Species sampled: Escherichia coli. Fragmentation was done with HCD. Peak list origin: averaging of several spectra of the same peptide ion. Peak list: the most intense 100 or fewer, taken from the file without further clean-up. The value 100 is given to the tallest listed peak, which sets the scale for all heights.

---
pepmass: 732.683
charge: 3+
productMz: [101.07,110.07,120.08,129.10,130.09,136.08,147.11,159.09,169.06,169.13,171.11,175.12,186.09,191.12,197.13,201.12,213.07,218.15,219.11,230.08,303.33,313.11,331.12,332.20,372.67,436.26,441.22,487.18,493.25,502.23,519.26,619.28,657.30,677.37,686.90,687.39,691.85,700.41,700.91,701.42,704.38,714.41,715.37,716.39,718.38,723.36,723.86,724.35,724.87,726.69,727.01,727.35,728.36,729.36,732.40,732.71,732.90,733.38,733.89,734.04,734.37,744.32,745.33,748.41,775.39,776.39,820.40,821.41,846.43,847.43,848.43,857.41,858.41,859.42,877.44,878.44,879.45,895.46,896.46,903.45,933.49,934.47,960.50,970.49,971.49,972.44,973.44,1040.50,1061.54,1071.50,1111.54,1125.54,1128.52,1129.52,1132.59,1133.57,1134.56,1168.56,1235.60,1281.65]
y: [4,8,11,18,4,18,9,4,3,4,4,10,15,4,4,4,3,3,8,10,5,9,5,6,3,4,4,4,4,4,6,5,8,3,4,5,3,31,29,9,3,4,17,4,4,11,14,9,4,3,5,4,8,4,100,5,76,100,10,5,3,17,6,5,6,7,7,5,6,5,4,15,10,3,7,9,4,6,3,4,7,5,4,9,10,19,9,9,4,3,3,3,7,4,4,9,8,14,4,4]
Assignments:
110.07 immonium H
120.08 immonium F
136.08 immonium Y
159.09 immonium W
175.12 y1+
372.67 y6++
441.22 y3+
502.23 b4-NH3+
519.26 b4+
657.30 y5+
715.37 b6+
726.69 precursor-H2O+++
727.01 precursor-H2O+++ isotope
727.35 precursor-H2O+++ 2nd isotope
744.32 y6+
745.33 y6+ isotope
857.41 y7+
858.41 y7+ isotope
859.42 y7+ 2nd isotope
878.44 b7+
879.45 b7+ isotope
972.44 y8+
973.44 y8+ isotope
1071.50 y9+
1125.54 b9+
1128.52 y10+
1129.52 y10+ isotope
Potential peptides:
1. KFENPVYW(kyn)GVDLSSEHER (0.99)
Modified residues: oxidation to kynurenine on W8
Chemical formula: C98H142N26O32
Protein match: Asparagine--tRNA ligase (asnS, P0A8M0)
Location: 326-343
Taxon: Escherichia coli